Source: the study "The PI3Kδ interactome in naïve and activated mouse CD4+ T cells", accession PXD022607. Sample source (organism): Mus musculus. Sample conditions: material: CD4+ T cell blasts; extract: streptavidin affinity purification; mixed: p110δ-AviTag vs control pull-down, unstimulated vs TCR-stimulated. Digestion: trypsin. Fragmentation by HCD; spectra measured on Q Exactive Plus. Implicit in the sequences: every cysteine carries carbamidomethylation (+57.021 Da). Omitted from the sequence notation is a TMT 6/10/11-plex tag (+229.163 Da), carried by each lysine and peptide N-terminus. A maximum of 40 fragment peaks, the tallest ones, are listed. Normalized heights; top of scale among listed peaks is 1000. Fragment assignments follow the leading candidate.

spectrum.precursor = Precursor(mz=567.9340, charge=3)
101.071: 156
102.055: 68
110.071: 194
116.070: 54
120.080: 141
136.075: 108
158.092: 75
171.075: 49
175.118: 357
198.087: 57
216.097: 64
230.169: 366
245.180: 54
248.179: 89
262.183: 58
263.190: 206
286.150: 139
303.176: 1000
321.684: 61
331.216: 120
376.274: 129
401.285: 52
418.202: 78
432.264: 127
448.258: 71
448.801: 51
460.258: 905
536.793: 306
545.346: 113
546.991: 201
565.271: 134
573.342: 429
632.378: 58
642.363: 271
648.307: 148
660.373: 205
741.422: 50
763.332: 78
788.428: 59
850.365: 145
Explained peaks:
m/z 175.12: y1 +R
m/z 303.18: y2 +Q
m/z 418.20: y3 +D
m/z 565.27: y4 +F
m/z 331.22: b1 +T
m/z 460.26: b2 +E
m/z 573.34: b3 +L
m/z 660.37: b4 +S
m/z 788.43: b5 +Q
m/z 158.09: y1-17
m/z 286.15: y2-17
m/z 648.31: y5-64
m/z 763.33: y6-64
m/z 850.37: y7-64
m/z 642.36: b4-18
m/z 432.26: a2
m/z 545.35: a3
m/z 632.38: a4
m/z 198.09: SQ-18 internal
m/z 216.10: SQ internal
m/z 101.07: Q immonium
m/z 102.06: E immonium
m/z 120.08: F immonium
m/z 230.17: whole tag
Proposed sequence: TELSQSDM(ox)FDQR - secure, 99%
PTMs: oxidation on M8 | Molecular formula: C67[13C]4H113N18[15N]O27S | Mass error: -4.5 ppm | Intensity explained: 75% | Backbone bonds with an ion: 9 of 11 | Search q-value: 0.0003 | Species: Mus musculus | Observed mass: 1700.780 Da | Order not shown by the fragments: S6-M8